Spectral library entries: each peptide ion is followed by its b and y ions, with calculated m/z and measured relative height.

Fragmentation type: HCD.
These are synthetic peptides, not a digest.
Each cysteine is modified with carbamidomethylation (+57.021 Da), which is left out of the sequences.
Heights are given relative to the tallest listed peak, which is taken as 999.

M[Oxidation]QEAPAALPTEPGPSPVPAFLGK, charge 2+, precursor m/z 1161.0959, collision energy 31
BEGIN PEAKS
mz: 1166.657 relInt: 999 label: y12
mz: 1493.800 relInt: 913 label: y15
mz: 632.377 relInt: 547 label: y6
mz: 405.144 relInt: 402 label: b3
mz: 476.181 relInt: 360 label: b4
mz: 276.101 relInt: 304 label: b2
mz: 1846.011 relInt: 213 label: y19
mz: 715.308 relInt: 197 label: b7
mz: 1606.884 relInt: 130 label: y16
mz: 1012.583 relInt: 123 label: y10
mz: 317.218 relInt: 84 label: y3
mz: 923.509 relInt: 77 label: y19^2
mz: 204.134 relInt: 71 label: y2
mz: 644.271 relInt: 65 label: b6
mz: 747.404 relInt: 64 label: y15^2
mz: 1677.921 relInt: 60 label: y17
mz: 464.287 relInt: 59 label: y4
mz: 1396.747 relInt: 37 label: y14
mz: 1295.699 relInt: 36 label: y13
mz: 1069.604 relInt: 35 label: y11
mz: 147.113 relInt: 30 label: y1
mz: 1155.535 relInt: 25 label: b11
END PEAKS

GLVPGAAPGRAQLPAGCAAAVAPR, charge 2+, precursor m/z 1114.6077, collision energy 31
BEGIN PEAKS
mz: 1040.531 relInt: 999 label: y11
mz: 980.021 relInt: 653 label: y21^2
mz: 272.172 relInt: 504 label: y2
mz: 831.946 relInt: 360 label: y17^2
mz: 175.119 relInt: 315 label: y1
mz: 1352.710 relInt: 310 label: y14
mz: 1153.615 relInt: 284 label: y12
mz: 343.209 relInt: 276 label: y3
mz: 566.330 relInt: 249 label: b7
mz: 876.505 relInt: 225 label: b10
mz: 858.454 relInt: 217 label: b19^2
mz: 270.181 relInt: 210 label: b3
mz: 1188.685 relInt: 205 label: b13
mz: 171.113 relInt: 185 label: b2
mz: 1957.044 relInt: 139 label: b22
mz: 442.277 relInt: 137 label: y4
mz: 655.389 relInt: 136 label: y7
mz: 893.973 relInt: 135 label: b20^2
mz: 872.441 relInt: 131 label: y9
mz: 495.293 relInt: 127 label: b6
mz: 1281.673 relInt: 120 label: y13
mz: 979.025 relInt: 103 label: b22^2
mz: 947.542 relInt: 89 label: b11
mz: 584.352 relInt: 88 label: y6
mz: 513.314 relInt: 81 label: y5
mz: 943.507 relInt: 79 label: b21^2
mz: 1356.775 relInt: 77 label: b15
END PEAKS

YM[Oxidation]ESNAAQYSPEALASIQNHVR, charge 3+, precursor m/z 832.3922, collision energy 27
BEGIN PEAKS
mz: 1093.035 relInt: 999 label: y20^2
mz: 892.458 relInt: 864 label: y16^2
mz: 667.862 relInt: 734 label: y12^2
mz: 311.106 relInt: 582 label: b2
mz: 924.501 relInt: 569 label: y8
mz: 853.464 relInt: 564 label: y7
mz: 792.910 relInt: 473 label: y14^2
mz: 1334.718 relInt: 463 label: y12
mz: 856.939 relInt: 404 label: y15^2
mz: 1028.514 relInt: 400 label: y19^2
mz: 711.378 relInt: 390 label: y13^2
mz: 984.998 relInt: 281 label: y18^2
mz: 927.977 relInt: 269 label: y17^2
mz: 440.149 relInt: 261 label: b3
mz: 712.261 relInt: 255 label: b6
mz: 653.348 relInt: 233 label: y5
mz: 1037.585 relInt: 218 label: y9
mz: 525.289 relInt: 177 label: y4
mz: 1421.750 relInt: 167 label: y13
mz: 911.356 relInt: 157 label: b8
mz: 175.119 relInt: 146 label: y1
mz: 1108.622 relInt: 132 label: y10
mz: 766.432 relInt: 132 label: y6
mz: 1074.420 relInt: 131 label: b9
mz: 1584.813 relInt: 130 label: y14
mz: 462.754 relInt: 123 label: y8^2
mz: 783.298 relInt: 108 label: b7
mz: 427.236 relInt: 107 label: y7^2
mz: 1161.452 relInt: 94 label: b10
mz: 527.181 relInt: 88 label: b4
mz: 641.224 relInt: 88 label: b5
mz: 1166.553 relInt: 84 label: y21^2
mz: 554.815 relInt: 75 label: y10^2
mz: 274.187 relInt: 69 label: y2
END PEAKS

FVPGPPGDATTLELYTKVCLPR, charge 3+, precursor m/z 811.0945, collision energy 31
BEGIN PEAKS
mz: 967.506 relInt: 999 label: y17^2
mz: 1016.033 relInt: 534 label: y18^2
mz: 1093.070 relInt: 456 label: y20^2
mz: 1044.543 relInt: 427 label: y19^2
mz: 644.355 relInt: 323 label: y5
mz: 1036.561 relInt: 275 label: y8
mz: 873.497 relInt: 236 label: y7
mz: 545.286 relInt: 196 label: y4
mz: 832.956 relInt: 192 label: y14^2
mz: 247.144 relInt: 164 label: b2
mz: 575.326 relInt: 159 label: y9^2
mz: 797.437 relInt: 154 label: y13^2
mz: 175.119 relInt: 152 label: y1
mz: 772.450 relInt: 151 label: y6
mz: 918.980 relInt: 120 label: y16^2
mz: 746.913 relInt: 93 label: y12^2
mz: 1278.688 relInt: 91 label: y10
mz: 272.172 relInt: 79 label: y2
mz: 518.784 relInt: 55 label: y8^2
mz: 385.256 relInt: 54 label: y3
END PEAKS

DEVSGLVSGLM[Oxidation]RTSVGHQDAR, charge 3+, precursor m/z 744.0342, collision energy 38
BEGIN PEAKS
mz: 245.077 relInt: 999 label: b2
mz: 246.156 relInt: 758 label: y2
mz: 175.119 relInt: 168 label: y1
mz: 943.979 relInt: 164 label: y18^2
mz: 765.876 relInt: 125 label: y14^2
mz: 344.145 relInt: 116 label: b3
mz: 815.410 relInt: 97 label: y15^2
mz: 900.463 relInt: 61 label: y17^2
mz: 683.322 relInt: 60 label: y6
mz: 970.470 relInt: 51 label: y9
mz: 722.360 relInt: 46 label: y13^2
mz: 563.789 relInt: 41 label: y10^2
mz: 489.242 relInt: 35 label: y4
mz: 782.390 relInt: 34 label: y7
mz: 245.124 relInt: 33 label: y4^2
mz: 361.183 relInt: 33 label: y3
mz: 871.952 relInt: 31 label: y16^2
mz: 935.460 relInt: 30 label: b18^2
mz: 993.513 relInt: 28 label: y19^2
mz: 431.177 relInt: 25 label: b4
mz: 626.300 relInt: 23 label: y5
mz: 601.283 relInt: 19 label: b6
mz: 693.849 relInt: 10 label: y12^2
mz: 342.165 relInt: 10 label: y6^2
mz: 181.095 relInt: 8 label: y3^2
END PEAKS

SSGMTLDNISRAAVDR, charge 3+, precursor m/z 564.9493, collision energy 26
BEGIN PEAKS
mz: 665.857 relInt: 999 label: y12^2
mz: 759.888 relInt: 833 label: y14^2
mz: 615.333 relInt: 387 label: y11^2
mz: 558.791 relInt: 280 label: y10^2
mz: 731.378 relInt: 181 label: y13^2
mz: 501.278 relInt: 167 label: y9^2
mz: 175.071 relInt: 156 label: b2
mz: 232.093 relInt: 119 label: b3
mz: 803.404 relInt: 78 label: y15^2
mz: 175.119 relInt: 58 label: y1
mz: 363.133 relInt: 35 label: b4
mz: 464.181 relInt: 15 label: b5
mz: 387.714 relInt: 15 label: y7^2
mz: 531.289 relInt: 11 label: y5
END PEAKS

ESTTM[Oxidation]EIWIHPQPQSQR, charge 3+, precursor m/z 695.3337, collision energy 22
BEGIN PEAKS
mz: 638.831 relInt: 999 label: y10^2
mz: 759.894 relInt: 796 label: y12^2
mz: 833.412 relInt: 712 label: y13^2
mz: 883.936 relInt: 280 label: y14^2
mz: 489.249 relInt: 193 label: y8^2
mz: 934.460 relInt: 177 label: y15^2
mz: 545.791 relInt: 164 label: y9^2
mz: 840.432 relInt: 143 label: y7
mz: 420.720 relInt: 90 label: y7^2
mz: 671.311 relInt: 43 label: b11^2
mz: 977.491 relInt: 42 label: y8
mz: 217.082 relInt: 38 label: b2
mz: 615.321 relInt: 32 label: y5
mz: 566.213 relInt: 15 label: b5
mz: 318.130 relInt: 15 label: b3
mz: 419.177 relInt: 15 label: b4
END PEAKS

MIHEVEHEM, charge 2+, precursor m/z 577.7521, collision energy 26
BEGIN PEAKS
mz: 455.690 relInt: 999 label: y7^2
mz: 503.227 relInt: 379 label: b8^2
mz: 910.372 relInt: 258 label: y7
mz: 512.232 relInt: 227 label: y8^2
mz: 773.313 relInt: 188 label: y6
mz: 382.191 relInt: 168 label: b3
mz: 438.705 relInt: 160 label: b7^2
mz: 739.344 relInt: 92 label: b6
mz: 644.271 relInt: 80 label: y5
mz: 876.403 relInt: 70 label: b7
mz: 511.233 relInt: 64 label: b4
mz: 245.132 relInt: 63 label: b2
mz: 416.160 relInt: 60 label: y3
mz: 1023.456 relInt: 43 label: y8
mz: 279.101 relInt: 37 label: y2
mz: 610.302 relInt: 31 label: b5
mz: 150.058 relInt: 21 label: y1
mz: 1005.446 relInt: 16 label: b8
END PEAKS

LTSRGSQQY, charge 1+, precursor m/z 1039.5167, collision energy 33
BEGIN PEAKS
mz: 858.443 relInt: 999 label: b8
mz: 458.272 relInt: 927 label: b4
mz: 730.384 relInt: 499 label: b7
mz: 602.326 relInt: 484 label: b6
mz: 825.385 relInt: 244 label: y7
mz: 310.140 relInt: 197 label: y2
END PEAKS

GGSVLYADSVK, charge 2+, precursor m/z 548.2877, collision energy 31
BEGIN PEAKS
mz: 795.425 relInt: 999 label: y7
mz: 682.341 relInt: 880 label: y6
mz: 519.277 relInt: 303 label: y5
mz: 147.113 relInt: 198 label: y1
mz: 202.082 relInt: 193 label: b3
mz: 301.151 relInt: 163 label: b4
mz: 448.240 relInt: 118 label: y4
mz: 894.493 relInt: 80 label: y8
mz: 333.213 relInt: 72 label: y3
mz: 414.235 relInt: 57 label: b5
mz: 398.216 relInt: 42 label: y7^2
mz: 763.362 relInt: 32 label: b8
mz: 246.181 relInt: 25 label: y2
END PEAKS

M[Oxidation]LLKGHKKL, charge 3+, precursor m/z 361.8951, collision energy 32
BEGIN PEAKS
mz: 260.197 relInt: 999 label: y2
mz: 355.737 relInt: 956 label: y6^2
mz: 132.102 relInt: 889 label: y1
mz: 412.279 relInt: 886 label: y7^2
mz: 582.372 relInt: 859 label: y5
mz: 388.292 relInt: 839 label: y3
mz: 710.467 relInt: 674 label: y6
mz: 263.179 relInt: 456 label: y4^2
mz: 525.351 relInt: 344 label: y4
END PEAKS